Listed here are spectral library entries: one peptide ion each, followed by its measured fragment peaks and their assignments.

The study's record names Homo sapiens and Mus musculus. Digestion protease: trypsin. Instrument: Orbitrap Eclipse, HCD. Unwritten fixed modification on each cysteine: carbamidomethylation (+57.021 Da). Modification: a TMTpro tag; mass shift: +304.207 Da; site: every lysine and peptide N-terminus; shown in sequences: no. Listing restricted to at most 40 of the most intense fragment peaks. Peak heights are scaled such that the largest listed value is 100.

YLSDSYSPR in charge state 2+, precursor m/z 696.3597
	'136.076': 16 imm. Y
	'140.082': 5
	'149.606': 11
	'149.611': 10
	'158.092': 6 y1-NH3
	'175.119': 14 y1
	'181.474': 9
	'181.481': 5
	'212.139': 6
	'230.170': 12
	'233.180': 10
	'255.145': 36 y2-NH3
	'272.172': 21 y2
	'305.215': 19 intact tag
	'342.178': 12 y3-NH3
	'440.283': 9 a1
	'451.321': 16
	'468.278': 17 b1
	'522.268': 6 y4
	'562.316': 7
	'579.289': 8
	'581.363': 9 b2
	'591.288': 6 y5-H2O
	'609.300': 100 y5
	'633.354': 6
	'644.337': 9
	'783.421': 24 b4
	'800.426': 5
	'811.358': 7 y7
	'818.433': 6
	'852.441': 7 b5-H2O
	'870.453': 16 b5
	'924.442': 10 y8
	'1159.540': 5
	'1212.566': 7
	'1213.552': 18
	'1218.574': 6
	'1230.576': 71
	'1234.586': 21
	'1236.595': 25
Probability: 99%

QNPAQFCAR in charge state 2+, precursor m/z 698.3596
	'149.593': 7
	'149.603': 11
	'149.608': 18
	'149.613': 11
	'149.623': 7
	'158.092': 7 y1-NH3
	'175.119': 28 y1
	'181.473': 11
	'181.480': 11
	'212.103': 7 internal-NP
	'230.170': 11
	'233.180': 11
	'283.140': 7 internal-NPA
	'297.156': 23 internal-PAQ
	'305.215': 18 intact tag
	'389.161': 12 y3-NH3
	'405.279': 9 a1
	'406.187': 8 y3
	'411.199': 9 internal-NPAQ
	'433.273': 27 b1
	'451.320': 9
	'536.229': 9 y4-NH3
	'547.316': 43 b2
	'553.256': 11 y4
	'681.314': 7 y5
	'715.406': 18 b4
	'832.377': 20 y7-NH3
	'843.464': 11 b5
	'849.403': 43 y7
	'946.419': 14 y8-NH3
	'963.446': 25 y8
	'1091.505': 7
	'1163.540': 9
	'1166.550': 8
	'1217.550': 17
	'1220.563': 7
	'1223.568': 12
	'1234.576': 100
	'1238.588': 37
	'1240.594': 57
Probability: 99%

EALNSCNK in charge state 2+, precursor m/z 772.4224
	'175.119': 8
	'181.478': 69
	'230.171': 35
	'232.177': 17
	'233.181': 31
	'305.215': 54 intact tag
	'388.289': 26
	'406.263': 26 a1
	'434.258': 100 b1
	'451.321': 40 y1
	'477.300': 17 a2
	'505.295': 87 b2
	'565.364': 31 y2
	'590.385': 14 a3
	'618.379': 50 b3
	'704.428': 10 a4
	'725.395': 30 y3
	'732.423': 50 b4
	'782.327': 7
	'791.458': 8 a5
	'812.426': 36 y4
	'819.455': 18 b5
	'909.444': 7 y5-NH3
	'926.470': 30 y5
	'951.490': 9 a6
	'979.485': 11 b6
	'1039.555': 14 y6
	'1093.536': 14 b7
	'1094.513': 18
	'1110.589': 21 y7
	'1111.539': 16
	'1124.479': 15
	'1239.634': 12
	'1311.668': 7
	'1365.681': 14
	'1382.576': 10
	'1382.705': 43
	'1383.704': 53
	'1386.715': 24
	'1388.725': 20
Probability: 99%

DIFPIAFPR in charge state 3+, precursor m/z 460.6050
	'120.081': 66 imm. F
	'120.084': 1
	'136.076': 1
	'140.082': 4
	'158.092': 3 y1-NH3
	'175.119': 10 y1
	'181.476': 15
	'183.149': 20 internal-PI-CO
	'185.128': 1 internal-IA
	'191.118': 2
	'211.144': 9 internal-PI
	'212.139': 4
	'217.133': 1 internal-FP-CO
	'230.150': 2
	'230.170': 2
	'233.180': 1
	'245.128': 1 internal-FP
	'255.145': 29 y2-NH3
	'272.172': 11 y2
	'282.181': 12 internal-PIA
	'305.214': 3 intact tag
	'322.241': 2
	'348.257': 4
	'376.251': 1
	'401.254': 3
	'402.214': 5 y3-NH3
	'419.239': 11 y3
	'420.241': 100 b1
	'429.250': 3 internal-FPIA
	'451.320': 2
	'490.277': 42 y4
	'505.330': 12 a2
	'532.323': 2
	'533.325': 40 b2
	'603.361': 22 y5
	'607.345': 1
	'652.398': 8 a3
	'679.390': 1
	'680.393': 19 b3
	'700.413': 28 y6
Probability: 99%

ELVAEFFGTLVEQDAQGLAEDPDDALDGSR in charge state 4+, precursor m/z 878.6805
	'120.081': 65 imm. F
	'136.075': 12
	'159.091': 29
	'175.119': 23 y1
	'181.474': 48
	'181.481': 22
	'201.087': 13 internal-AE
	'246.156': 13
	'254.150': 12
	'319.172': 56 y3
	'355.125': 11
	'380.227': 63
	'434.257': 20 b1
	'451.320': 18
	'473.267': 25
	'497.282': 11
	'523.320': 33
	'547.341': 29 b2
	'554.798': 18
	'618.320': 31 y6
	'622.388': 92
	'628.435': 18
	'646.409': 44 b3
	'717.446': 41 b4
	'733.347': 23 y7
	'759.446': 34
	'795.363': 20
	'846.488': 100 b5
	'848.374': 12 y8
	'924.405': 10
	'945.426': 98 y9
	'993.557': 55 b6
	'1060.453': 14 y10
	'1140.624': 11 b7
	'1189.494': 13 y11
	'1241.510': 22
	'1260.533': 15 y12
	'1427.573': 40
	'1526.642': 22
	'1689.704': 17
Probability: 99%

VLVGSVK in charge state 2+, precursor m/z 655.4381
	'124.087': 11
	'136.076': 15
	'181.473': 27
	'181.480': 36
	'217.133': 12
	'230.170': 38
	'232.177': 16
	'233.180': 50
	'245.128': 18
	'305.215': 74 intact tag
	'362.236': 11
	'376.288': 49 a1
	'388.288': 17
	'404.283': 91 b1
	'406.262': 28
	'440.283': 11
	'451.320': 100 y1
	'468.278': 22
	'505.331': 35
	'508.342': 14
	'517.367': 65 b2
	'550.389': 15 y2
	'562.353': 11
	'579.379': 19
	'616.435': 30 b3
	'618.415': 51
	'637.421': 14 y3
	'673.457': 14 b4
	'692.463': 20
	'694.442': 62 y4
	'710.437': 12
	'731.498': 26
	'760.489': 22 b5
	'793.511': 21 y5
	'805.547': 14
	'859.557': 24 b6
	'906.594': 29 y6
	'1005.663': 14
	'1148.734': 62
	'1154.752': 19
Probability: 90%
Competing matches: VIVGSVK, probability 5%